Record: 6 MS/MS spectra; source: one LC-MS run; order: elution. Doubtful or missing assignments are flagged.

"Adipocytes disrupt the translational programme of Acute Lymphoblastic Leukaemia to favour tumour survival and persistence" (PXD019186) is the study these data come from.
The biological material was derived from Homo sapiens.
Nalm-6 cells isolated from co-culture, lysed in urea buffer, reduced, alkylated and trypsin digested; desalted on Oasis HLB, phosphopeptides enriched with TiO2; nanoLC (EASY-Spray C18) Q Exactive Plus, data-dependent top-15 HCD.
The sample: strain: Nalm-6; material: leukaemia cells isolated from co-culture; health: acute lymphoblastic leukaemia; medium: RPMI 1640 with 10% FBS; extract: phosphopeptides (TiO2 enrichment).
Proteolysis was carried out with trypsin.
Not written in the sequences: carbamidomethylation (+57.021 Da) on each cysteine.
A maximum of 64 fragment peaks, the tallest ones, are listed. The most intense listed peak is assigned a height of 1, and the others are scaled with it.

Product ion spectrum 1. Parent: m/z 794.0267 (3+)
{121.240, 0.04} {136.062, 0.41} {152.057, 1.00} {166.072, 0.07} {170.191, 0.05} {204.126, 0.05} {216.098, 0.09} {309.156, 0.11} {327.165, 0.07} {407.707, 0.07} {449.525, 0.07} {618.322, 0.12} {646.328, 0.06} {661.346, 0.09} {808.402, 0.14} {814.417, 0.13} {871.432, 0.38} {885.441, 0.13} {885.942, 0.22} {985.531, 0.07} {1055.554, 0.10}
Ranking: {"DAPTQPGS[+79.9663]PEHQALGPAASGAQGR": "90%"}
Fragment matches:
* 871.432 = y10
* 885.942 = y19-H3PO4++ isotope
* 808.402 = y17-H3PO4++
* 885.441 = y19-H3PO4++
* 814.417 = y9
* 309.156 = internal PTQ-H2O
* 1055.554 = y12
* 216.098 = internal ASG
* 327.165 = internal PTQ
* 407.707 = y9++
* 646.328 = y7

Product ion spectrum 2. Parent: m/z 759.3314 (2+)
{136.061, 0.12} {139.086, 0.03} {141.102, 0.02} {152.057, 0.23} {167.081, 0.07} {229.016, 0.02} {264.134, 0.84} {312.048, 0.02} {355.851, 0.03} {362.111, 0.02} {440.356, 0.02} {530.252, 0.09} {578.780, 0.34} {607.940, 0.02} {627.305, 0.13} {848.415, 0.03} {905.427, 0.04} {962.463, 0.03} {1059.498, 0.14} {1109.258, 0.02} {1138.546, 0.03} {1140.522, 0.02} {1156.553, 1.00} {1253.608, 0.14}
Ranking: {"S[+79.9663]PPPPGGGNLGMNSR": "90%"}
Fragment matches:
* 1156.553 = y12
* 264.134 = b3-H3PO4
* 578.780 = y12++
* 1059.498 = y11
* 1253.608 = y13
* 627.305 = y13++
* 530.252 = y11++
* 167.081 = b2-H3PO4
* 905.427 = y9
* 1138.546 = y12-H2O
* 362.111 = b3

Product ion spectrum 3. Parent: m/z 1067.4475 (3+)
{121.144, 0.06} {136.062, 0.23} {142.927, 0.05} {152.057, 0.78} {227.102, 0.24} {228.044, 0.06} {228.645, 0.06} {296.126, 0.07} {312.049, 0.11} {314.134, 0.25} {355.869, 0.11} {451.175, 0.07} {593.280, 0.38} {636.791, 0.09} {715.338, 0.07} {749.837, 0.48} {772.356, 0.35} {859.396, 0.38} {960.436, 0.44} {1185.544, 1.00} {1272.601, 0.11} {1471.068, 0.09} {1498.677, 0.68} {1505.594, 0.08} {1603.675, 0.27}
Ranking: {"S[+79.9663]SEEVDGQHPAQEEVPESPQTSGPEAENR": "60%", "SS[+79.9663]EEVDGQHPAQEEVPESPQTSGPEAENR": "30%"}
Same sequence; the site is what is uncertain.
Fragment matches (first sequence):
* 1185.544 = y11
* 1498.677 = y14
* 749.837 = y14++
* 960.436 = y9
* 859.396 = y8
* 593.280 = y11++
* 772.356 = y7
* 314.134 = internal PES
* 227.102 = internal PE
* 1272.601 = y12
* 636.791 = y12++
* 1505.594 = b14-H3PO4
* 715.338 = y6
* 296.126 = internal PES-H2O

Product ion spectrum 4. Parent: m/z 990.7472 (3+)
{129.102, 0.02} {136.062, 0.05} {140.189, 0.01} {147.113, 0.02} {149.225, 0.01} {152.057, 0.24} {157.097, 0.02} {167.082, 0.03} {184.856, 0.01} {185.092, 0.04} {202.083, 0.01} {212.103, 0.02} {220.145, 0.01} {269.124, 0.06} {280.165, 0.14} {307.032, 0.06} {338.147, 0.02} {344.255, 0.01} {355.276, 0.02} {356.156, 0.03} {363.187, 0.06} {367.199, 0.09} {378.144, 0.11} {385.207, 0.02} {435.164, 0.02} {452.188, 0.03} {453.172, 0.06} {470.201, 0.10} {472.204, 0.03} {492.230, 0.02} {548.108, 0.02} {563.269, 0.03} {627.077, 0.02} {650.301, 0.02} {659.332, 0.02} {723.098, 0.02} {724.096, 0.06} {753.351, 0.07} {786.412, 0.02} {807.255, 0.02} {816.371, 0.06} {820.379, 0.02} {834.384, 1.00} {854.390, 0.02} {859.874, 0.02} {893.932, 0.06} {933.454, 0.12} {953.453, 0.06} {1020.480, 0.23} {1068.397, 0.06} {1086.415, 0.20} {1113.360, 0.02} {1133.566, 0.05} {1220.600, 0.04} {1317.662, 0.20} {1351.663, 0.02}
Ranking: {"S[+79.9663]PISDNSGCDAPGNSNPSLSVPSSAESEK": "65%", "SPISDNS[+79.9663]GCDAPGNSNPSLSVPSSAESEK": "30%"}
Same sequence; the site is what is uncertain.
Fragment matches (first sequence):
* 834.384 = y8
* 1020.480 = y10
* 1086.415 = b11-H3PO4
* 1317.662 = y13
* 280.165 = b3-H3PO4
* 933.454 = y9
* 378.144 = b3
* 470.201 = internal PGNSN
* 367.199 = b4-H3PO4
* 363.187 = y3
* 269.124 = internal PGN
* 816.371 = y8-H2O
* 893.932 = y18++
* 1133.566 = y11
* 185.092 = internal PS
* 1220.600 = y12
* 356.156 = internal PGNS
* 563.269 = y5
* 472.204 = internal PSSAE
* 167.082 = b2-H3PO4
* 492.230 = y4
* 659.332 = y13++
* 1113.360 = b10
* 157.097 = internal PS-CO
* 650.301 = y6
* 147.113 = y1
* 385.207 = internal PSLS
* 212.103 = internal NP
* 129.102 = y1-H2O
* 202.083 = internal NS

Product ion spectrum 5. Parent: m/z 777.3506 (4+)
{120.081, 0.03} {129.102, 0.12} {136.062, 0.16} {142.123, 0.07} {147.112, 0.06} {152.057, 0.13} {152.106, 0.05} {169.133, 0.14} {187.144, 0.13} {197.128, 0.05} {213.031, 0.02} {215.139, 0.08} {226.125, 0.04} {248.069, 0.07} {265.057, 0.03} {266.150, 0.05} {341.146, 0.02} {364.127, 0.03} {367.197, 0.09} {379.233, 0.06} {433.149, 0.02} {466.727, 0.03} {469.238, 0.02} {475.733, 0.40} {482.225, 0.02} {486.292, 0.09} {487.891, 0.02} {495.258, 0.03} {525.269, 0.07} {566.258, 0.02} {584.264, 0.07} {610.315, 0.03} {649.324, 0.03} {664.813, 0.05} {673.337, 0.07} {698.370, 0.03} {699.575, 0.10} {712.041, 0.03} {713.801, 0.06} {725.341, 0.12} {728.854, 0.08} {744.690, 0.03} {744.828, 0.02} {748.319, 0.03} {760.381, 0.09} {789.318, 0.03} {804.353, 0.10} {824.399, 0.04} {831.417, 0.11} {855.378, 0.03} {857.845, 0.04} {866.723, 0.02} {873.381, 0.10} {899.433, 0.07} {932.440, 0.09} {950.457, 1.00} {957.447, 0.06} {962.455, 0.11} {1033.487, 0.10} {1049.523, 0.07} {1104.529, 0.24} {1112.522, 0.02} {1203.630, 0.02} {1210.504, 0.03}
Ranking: {"LTPVS[+79.9663]LSNS[+79.9663]PIKGADCQEVPQDKDGYK": "35%", "LTPVSLS[+79.9663]NS[+79.9663]PIKGADCQEVPQDKDGYK": "20%", "LT[+79.9663]PVSLSNS[+79.9663]PIKGADCQEVPQDKDGYK": "15%", "LTPVS[+79.9663]LS[+79.9663]NSPIKGADCQEVPQDKDGYK": "5%", "another sequence or form": "25%"}
Same sequence; the site is what is uncertain.
Fragment matches (first sequence):
* 950.457 = y8
* 475.733 = y8++
* 187.144 = a2
* 725.341 = y6
* 129.102 = y1-H2O
* 367.197 = y3
* 932.440 = y8-H2O
* 215.139 = b2
* 1049.523 = y9
* 584.264 = internal PQDKD
* 525.269 = y9++
* 673.337 = b6-H2O
* 147.112 = y1
* 197.128 = b2-H2O
* 855.378 = y15++
* 610.315 = y5
* 466.727 = y8-H2O++
* 364.127 = internal PVS[+79.9663]
* 265.057 = internal S[+79.9663]P
* 469.238 = internal PQDK
* 482.225 = y4
* 341.146 = internal PQD

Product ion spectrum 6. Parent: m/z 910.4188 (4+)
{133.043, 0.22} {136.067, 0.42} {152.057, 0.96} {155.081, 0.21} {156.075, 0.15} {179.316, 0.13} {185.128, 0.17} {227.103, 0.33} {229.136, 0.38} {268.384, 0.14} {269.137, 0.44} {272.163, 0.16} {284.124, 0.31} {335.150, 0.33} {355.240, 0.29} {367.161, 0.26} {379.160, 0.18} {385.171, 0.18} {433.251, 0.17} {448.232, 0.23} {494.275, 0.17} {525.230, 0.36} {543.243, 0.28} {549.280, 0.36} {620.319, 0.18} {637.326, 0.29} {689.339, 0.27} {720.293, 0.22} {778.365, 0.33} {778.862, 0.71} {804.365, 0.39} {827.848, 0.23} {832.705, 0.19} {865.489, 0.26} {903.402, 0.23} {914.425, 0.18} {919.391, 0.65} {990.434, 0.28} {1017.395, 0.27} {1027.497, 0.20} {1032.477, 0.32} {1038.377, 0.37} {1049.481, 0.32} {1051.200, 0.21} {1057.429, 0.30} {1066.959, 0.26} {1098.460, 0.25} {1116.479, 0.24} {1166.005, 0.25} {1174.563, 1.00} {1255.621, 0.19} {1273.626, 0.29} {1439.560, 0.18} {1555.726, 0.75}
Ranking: {"LASPSGSTSSGLEVVAPEGTSAPGGGPGTLDDS[+79.9663]ATICR": "90%"}
Fragment matches:
* 1174.563 = b13
* 1555.726 = y16-H3PO4
* 919.391 = y8-H3PO4
* 804.365 = y7-H3PO4
* 549.280 = y4
* 778.365 = y16-H3PO4++
* 335.150 = y2
* 1032.477 = y9-H3PO4
* 1049.481 = y22-H3PO4++
* 284.124 = internal PEG
* 1273.626 = b14
* 543.243 = internal PEGTSA
* 689.339 = y6-H3PO4
* 1098.460 = y22++
* 448.232 = y3
* 133.043 = imm C(cam)
* 1027.497 = b12-H2O
* 1255.621 = b14-H2O
* 385.171 = internal PEGT
* 620.319 = y5
* 914.425 = b11-H2O
* 185.128 = b2
* 272.163 = b3